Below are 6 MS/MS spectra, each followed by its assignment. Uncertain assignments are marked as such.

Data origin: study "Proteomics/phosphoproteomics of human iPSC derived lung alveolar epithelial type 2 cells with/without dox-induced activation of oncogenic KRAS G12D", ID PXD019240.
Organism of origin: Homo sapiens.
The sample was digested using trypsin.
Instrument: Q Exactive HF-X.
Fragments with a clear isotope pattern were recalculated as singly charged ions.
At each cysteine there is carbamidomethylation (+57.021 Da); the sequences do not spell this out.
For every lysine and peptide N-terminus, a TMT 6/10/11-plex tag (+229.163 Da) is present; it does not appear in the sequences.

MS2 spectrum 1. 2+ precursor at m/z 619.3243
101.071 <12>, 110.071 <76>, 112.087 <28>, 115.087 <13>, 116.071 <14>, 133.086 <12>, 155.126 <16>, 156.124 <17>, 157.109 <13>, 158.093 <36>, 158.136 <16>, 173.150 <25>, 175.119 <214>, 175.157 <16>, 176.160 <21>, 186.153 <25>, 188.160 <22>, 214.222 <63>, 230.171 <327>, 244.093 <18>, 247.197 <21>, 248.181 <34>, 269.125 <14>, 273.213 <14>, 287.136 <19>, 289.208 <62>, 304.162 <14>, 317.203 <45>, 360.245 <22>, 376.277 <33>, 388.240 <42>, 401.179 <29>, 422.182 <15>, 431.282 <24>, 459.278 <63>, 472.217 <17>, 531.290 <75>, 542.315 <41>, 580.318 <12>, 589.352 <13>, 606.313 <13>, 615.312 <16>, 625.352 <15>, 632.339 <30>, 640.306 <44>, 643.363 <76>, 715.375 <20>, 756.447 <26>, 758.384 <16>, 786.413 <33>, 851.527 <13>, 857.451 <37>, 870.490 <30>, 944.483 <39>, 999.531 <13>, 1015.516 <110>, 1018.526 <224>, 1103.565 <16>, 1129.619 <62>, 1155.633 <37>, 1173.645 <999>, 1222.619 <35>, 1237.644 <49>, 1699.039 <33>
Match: SAAM[Oxidation]TLNER (near certain)
Calculated monoisotopic mass: 1236.6335 Da
Explained intensity: 39%
Protein match: Bcl-2-associated transcription factor 1 (BCLAF1, Q9NYF8)
Peak labels: 175.119 [y1], 304.162 [y2], 531.290 [y4], 632.339 [y5], 317.203 [b1], 388.240 [b2], 459.278 [b3], 606.313 [b4], 157.109 [y1-H2O], 158.093 [y1-NH3], 287.136 [y2-NH3], 401.179 [y3-NH3], 615.312 [y5-NH3], 715.375 [y6-CH4SO], 786.413 [y7-CH4SO], 857.451 [y8-CH4SO], 542.315 [b4-CH4SO], 643.363 [b5-CH4SO], 756.447 [b6-CH4SO], 870.490 [b7-CH4SO], 999.531 [b8-CH4SO], 289.208 [a1], 360.245 [a2], 431.282 [a3], 1237.644 [parent], 112.087 [immonium R-NH3], 230.171 [whole tag]

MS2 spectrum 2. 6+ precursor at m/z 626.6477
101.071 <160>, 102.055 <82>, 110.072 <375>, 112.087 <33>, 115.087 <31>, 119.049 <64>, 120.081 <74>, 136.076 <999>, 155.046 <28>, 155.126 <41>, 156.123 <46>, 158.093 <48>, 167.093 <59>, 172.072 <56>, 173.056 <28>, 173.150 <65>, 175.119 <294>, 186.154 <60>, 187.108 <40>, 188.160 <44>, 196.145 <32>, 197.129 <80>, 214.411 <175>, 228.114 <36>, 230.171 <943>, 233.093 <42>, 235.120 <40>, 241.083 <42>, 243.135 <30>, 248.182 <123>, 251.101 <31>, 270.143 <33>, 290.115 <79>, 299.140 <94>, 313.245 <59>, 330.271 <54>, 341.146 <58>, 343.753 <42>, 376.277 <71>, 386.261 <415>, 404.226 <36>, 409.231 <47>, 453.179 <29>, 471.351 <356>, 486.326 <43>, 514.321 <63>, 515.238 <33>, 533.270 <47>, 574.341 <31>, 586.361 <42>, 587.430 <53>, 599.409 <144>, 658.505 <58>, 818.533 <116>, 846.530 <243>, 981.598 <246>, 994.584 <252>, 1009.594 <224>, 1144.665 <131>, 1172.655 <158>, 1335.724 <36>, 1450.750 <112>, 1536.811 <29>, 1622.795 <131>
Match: KVCYYYDGDVGNYYYGQGHPMKPHR (near certain)
Calculated monoisotopic mass: 3753.8429 Da
Explained intensity: 63%
Protein match: Histone deacetylase 1 (HDAC1, Q13547)
Peak labels: 175.119 [y1], 409.231 [y3], 994.584 [y6], 1536.811 [y11], 587.430 [b1], 343.753 [b2²⁺], 846.530 [b3], 1009.594 [b4], 1172.655 [b5], 1335.724 [b6], 1450.750 [b7], 1622.795 [b9], 158.093 [y1-NH3], 658.505 [a2], 818.533 [a3], 981.598 [a4], 1144.665 [a5], 172.072 [internal-GN], 173.056 [internal-DG], 235.120 [internal-HP], 586.361 [internal-PMK], 101.071 [immonium Q], 110.072 [immonium H], 112.087 [immonium R-NH3], 136.076 [immonium Y], 230.171 [whole tag]

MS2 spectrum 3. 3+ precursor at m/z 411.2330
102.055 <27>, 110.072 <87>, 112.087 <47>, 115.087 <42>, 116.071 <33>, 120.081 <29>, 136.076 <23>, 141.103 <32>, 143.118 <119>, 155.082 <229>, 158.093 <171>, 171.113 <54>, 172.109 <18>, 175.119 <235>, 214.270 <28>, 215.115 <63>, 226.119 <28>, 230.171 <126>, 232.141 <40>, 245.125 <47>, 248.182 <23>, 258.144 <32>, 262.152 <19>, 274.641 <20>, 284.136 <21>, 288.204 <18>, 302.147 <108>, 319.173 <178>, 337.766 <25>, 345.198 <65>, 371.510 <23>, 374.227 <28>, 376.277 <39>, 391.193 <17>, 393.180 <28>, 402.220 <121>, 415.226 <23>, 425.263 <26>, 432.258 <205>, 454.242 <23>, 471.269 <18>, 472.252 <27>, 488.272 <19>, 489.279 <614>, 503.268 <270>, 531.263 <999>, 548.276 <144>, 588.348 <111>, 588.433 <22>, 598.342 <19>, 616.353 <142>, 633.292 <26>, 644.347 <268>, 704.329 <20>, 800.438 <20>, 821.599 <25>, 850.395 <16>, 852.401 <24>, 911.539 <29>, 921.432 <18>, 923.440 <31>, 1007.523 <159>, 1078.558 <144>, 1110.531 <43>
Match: DGEIVGLSGR (near certain)
Calculated monoisotopic mass: 1230.6771 Da
Explained intensity: 71%
Protein match: Tripeptidyl-peptidase 2 (TPP2, P29144)
Peak labels: 175.119 [y1], 232.141 [y2], 319.173 [y3], 432.258 [y4], 489.279 [y5], 588.348 [y6], 345.198 [b1], 402.220 [b2], 531.263 [b3], 644.347 [b4], 800.438 [b6], 158.093 [y1-NH3], 215.115 [y2-NH3], 302.147 [y3-NH3], 471.269 [y5-H2O], 472.252 [y5-NH3], 374.227 [a2], 503.268 [a3], 616.353 [a4], 143.118 [internal-GL-CO], 171.113 [internal-GL], 258.144 [internal-GLS], 102.055 [immonium E], 112.087 [immonium R-NH3], 230.171 [whole tag]

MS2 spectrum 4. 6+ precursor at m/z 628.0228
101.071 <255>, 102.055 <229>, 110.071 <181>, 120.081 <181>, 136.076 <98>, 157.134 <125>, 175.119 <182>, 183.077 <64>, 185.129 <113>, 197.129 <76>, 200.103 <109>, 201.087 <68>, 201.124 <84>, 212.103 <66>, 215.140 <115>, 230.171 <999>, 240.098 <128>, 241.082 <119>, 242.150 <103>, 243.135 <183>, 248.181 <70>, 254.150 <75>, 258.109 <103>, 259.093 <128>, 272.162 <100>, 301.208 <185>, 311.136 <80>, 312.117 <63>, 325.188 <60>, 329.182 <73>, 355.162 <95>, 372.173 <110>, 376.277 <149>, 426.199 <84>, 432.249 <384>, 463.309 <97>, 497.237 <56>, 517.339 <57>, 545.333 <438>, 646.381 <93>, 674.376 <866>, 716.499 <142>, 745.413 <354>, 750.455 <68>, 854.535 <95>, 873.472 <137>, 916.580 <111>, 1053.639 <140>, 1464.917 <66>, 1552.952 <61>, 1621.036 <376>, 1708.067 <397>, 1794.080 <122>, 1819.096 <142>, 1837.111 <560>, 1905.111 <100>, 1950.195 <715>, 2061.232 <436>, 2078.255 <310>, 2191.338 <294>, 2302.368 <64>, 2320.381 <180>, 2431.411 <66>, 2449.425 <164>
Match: AMLEAQQEALEELQLESPKLHAEAIKR (near certain)
Calculated monoisotopic mass: 3762.0958 Da
Explained intensity: 83%
Protein match: Large ribosomal subunit protein mL40 (MRPL40, Q9NQ50)
Peak labels: 175.119 [y1], 716.499 [y4], 916.580 [y6], 1053.639 [y7], 1621.036 [y10], 1708.067 [y11], 854.535 [y11²⁺], 1837.111 [y12], 1950.195 [y13], 2078.255 [y14], 2191.338 [y15], 2320.381 [y16], 2449.425 [y17], 301.208 [b1], 432.249 [b2], 545.333 [b3], 674.376 [b4], 745.413 [b5], 873.472 [b6], 1819.096 [y12-H2O], 2061.232 [y14-NH3], 2302.368 [y16-H2O], 2431.411 [y17-H2O], 517.339 [a3], 646.381 [a4], 157.134 [internal-AL-CO], 183.077 [internal-EA-H2O], 185.129 [internal-AL], 200.103 [internal-AQ], 201.087 [internal-EA], 215.140 [internal-LE-CO], 240.098 [internal-QE-H2O], 241.082 [internal-EE-H2O], 242.150 [internal-LQ], 243.135 [internal-LE], 258.109 [internal-QE], 259.093 [internal-EE], 101.071 [immonium Q], 102.055 [immonium E], 110.071 [immonium H], 230.171 [whole tag]

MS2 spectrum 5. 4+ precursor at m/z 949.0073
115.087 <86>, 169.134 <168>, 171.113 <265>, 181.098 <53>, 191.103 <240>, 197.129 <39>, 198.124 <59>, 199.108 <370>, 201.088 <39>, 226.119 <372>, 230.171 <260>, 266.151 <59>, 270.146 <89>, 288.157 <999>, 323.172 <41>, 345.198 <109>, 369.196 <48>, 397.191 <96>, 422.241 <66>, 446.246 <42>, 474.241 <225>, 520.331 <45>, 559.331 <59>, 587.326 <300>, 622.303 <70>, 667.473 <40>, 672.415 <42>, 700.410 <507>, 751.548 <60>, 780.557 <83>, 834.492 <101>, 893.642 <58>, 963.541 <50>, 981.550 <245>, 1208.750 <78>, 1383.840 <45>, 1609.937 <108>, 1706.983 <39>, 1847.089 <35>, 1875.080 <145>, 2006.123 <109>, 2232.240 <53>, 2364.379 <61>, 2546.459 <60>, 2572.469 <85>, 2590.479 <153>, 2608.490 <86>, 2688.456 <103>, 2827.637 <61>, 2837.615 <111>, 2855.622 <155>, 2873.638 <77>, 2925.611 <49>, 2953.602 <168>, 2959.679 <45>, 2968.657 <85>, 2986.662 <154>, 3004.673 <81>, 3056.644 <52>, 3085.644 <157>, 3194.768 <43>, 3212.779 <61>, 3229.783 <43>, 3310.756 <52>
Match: DEILPTT[Phospho]PISEQKGGKPEPPAMPQPVPTA (toss-up); or DEILPT[Phospho]TPISEQKGGKPEPPAMPQPVPTA (long shot); or DEILPTTPIS[Phospho]EQKGGKPEPPAMPQPVPTA (long shot)
The site of the modification is ambiguous.
Protein match: Small ribosomal subunit protein uS3 (RPS3, P23396)
Peak labels for the first candidate: 191.103 [y2], 288.157 [y3], 345.198 [b1], 474.241 [b2], 587.326 [b3], 700.410 [b4], 2688.456 [b18], 2953.602 [b21], 270.146 [y3-H2O], 981.550 [b7-H3PO4], 2364.379 [b16-H3PO4], 2590.479 [b18-H3PO4], 2855.622 [b21-H3PO4], 2986.662 [b22-H3PO4], 446.246 [a2], 559.331 [a3], 672.415 [a4], 2925.611 [a21], 169.134 [internal-PV-CO], 171.113 [internal-PT-CO], 181.098 [internal-PT-H2O], 197.129 [internal-PV], 198.124 [internal-PQ-CO], 199.108 [internal-PT], 226.119 [internal-PQ], 266.151 [internal-PPA], 323.172 [internal-PQP], 397.191 [internal-PPAM], 422.241 [internal-PQPV], 622.303 [internal-PPAMPQ], 230.171 [whole tag]

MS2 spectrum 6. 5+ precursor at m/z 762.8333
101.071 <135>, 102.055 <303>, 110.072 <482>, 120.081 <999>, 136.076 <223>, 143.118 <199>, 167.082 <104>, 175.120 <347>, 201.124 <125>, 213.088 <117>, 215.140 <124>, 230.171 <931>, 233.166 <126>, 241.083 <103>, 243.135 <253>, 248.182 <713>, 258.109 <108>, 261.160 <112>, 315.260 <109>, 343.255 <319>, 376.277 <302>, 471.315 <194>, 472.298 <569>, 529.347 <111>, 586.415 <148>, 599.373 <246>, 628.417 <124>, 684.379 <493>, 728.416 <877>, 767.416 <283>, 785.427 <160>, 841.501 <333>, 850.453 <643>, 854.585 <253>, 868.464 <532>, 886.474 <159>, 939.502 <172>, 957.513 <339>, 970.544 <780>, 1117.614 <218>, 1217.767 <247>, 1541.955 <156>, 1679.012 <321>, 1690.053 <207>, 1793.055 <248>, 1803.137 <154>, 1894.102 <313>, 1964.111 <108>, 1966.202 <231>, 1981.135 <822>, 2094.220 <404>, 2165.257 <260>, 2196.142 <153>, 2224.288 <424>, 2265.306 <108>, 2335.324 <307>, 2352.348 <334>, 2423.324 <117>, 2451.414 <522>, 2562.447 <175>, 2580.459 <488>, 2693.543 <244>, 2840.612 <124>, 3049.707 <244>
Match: LQQELEFLEVQEEYIKDEQKNLK (near certain)
Calculated monoisotopic mass: 3809.1274 Da
Explained intensity: 52%
Protein match: 26S proteasome regulatory subunit 6B (PSMC4, P43686)
Peak labels: 376.277 [y1], 1217.767 [y6], 1690.053 [y8], 1803.137 [y9], 1966.202 [y10], 2224.288 [y12], 2352.348 [y13], 2451.414 [y14], 2580.459 [y15], 2693.543 [y16], 2840.612 [y17], 343.255 [b1], 471.315 [b2], 599.373 [b3], 728.416 [b4], 841.501 [b5], 970.544 [b6], 1117.614 [b7], 2335.324 [y13-NH3], 2562.447 [y15-H2O], 315.260 [a1], 215.140 [internal-EL-CO], 233.166 [internal-FL-CO], 243.135 [internal-EL], 258.109 [internal-QE], 261.160 [internal-FL], 101.071 [immonium Q], 102.055 [immonium E], 120.081 [immonium F], 136.076 [immonium Y], 230.171 [whole tag]